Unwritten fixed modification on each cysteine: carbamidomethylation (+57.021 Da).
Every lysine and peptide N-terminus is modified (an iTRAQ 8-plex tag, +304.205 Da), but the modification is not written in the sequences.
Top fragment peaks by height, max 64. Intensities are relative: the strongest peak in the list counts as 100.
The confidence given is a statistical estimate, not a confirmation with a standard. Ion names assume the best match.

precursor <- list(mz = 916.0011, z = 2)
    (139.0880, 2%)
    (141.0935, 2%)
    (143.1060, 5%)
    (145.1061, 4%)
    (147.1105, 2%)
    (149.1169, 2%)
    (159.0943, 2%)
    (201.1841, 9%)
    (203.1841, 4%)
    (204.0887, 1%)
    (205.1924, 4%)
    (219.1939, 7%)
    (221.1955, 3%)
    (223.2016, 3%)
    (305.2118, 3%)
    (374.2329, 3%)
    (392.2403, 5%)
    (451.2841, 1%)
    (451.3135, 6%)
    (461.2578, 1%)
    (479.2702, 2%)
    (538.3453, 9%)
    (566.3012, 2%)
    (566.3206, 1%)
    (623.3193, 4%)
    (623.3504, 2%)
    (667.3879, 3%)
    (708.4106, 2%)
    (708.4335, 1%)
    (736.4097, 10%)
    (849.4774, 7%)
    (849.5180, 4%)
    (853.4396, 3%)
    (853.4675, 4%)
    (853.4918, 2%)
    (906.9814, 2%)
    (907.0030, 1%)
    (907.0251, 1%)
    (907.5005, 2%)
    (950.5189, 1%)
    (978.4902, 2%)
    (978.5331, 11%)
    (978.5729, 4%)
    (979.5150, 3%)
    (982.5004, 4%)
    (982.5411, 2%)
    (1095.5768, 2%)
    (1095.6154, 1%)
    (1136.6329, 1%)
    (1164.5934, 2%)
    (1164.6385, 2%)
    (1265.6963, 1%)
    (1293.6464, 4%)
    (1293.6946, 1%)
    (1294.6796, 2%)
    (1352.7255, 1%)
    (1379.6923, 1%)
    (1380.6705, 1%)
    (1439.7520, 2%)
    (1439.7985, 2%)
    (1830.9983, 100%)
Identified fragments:
- y1 +K, 451.3135
- y2 +S, 538.3453
- y3 +E, 667.3879
- y4 +W, 853.4675
- y5 +E, 982.5004
- y6 +L, 1095.5768
- y8 +GL, 1265.6963
- y9 +S, 1352.7255
- y10 +S, 1439.7520
- b1 +S, 392.2403
- b2 +S, 479.2702
- b3 +S, 566.3012
- b4 +G, 623.3193
- b5 +L, 736.4097
- b6 +L, 849.4774
- b7 +E, 978.5331
- b8 +W, 1164.5934
- b9 +E, 1293.6464
- b10 +S, 1380.6705
- b2-H2O, 461.2578
- a2, 451.2841
- a5, 708.4106
- precursor-H2O²⁺, 907.0030
- precursor-NH3²⁺, 907.5005
- precursor, 1830.9983
- imm. W, 159.0943
- whole tag, 305.2118
Best match: SSSGLLEWESK
Certainty: 0.99
Modifications: only the fixed ones | Molecular formula: C67[13C]14H131N19[15N]2O26 | Error: -5.9 ppm | Explained intensity: 69% | Protein match: RRM domain-containing protein (HNRNPL, A0ABI8AAC1) | Protein positions: 578-588

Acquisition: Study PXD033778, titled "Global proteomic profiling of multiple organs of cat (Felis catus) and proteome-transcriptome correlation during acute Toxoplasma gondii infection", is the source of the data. The sample was sourced from Felis catus. The sample: time: 7 days post-infection. Proteolysis was carried out with trypsin. MS instrument: TripleTOF 5600.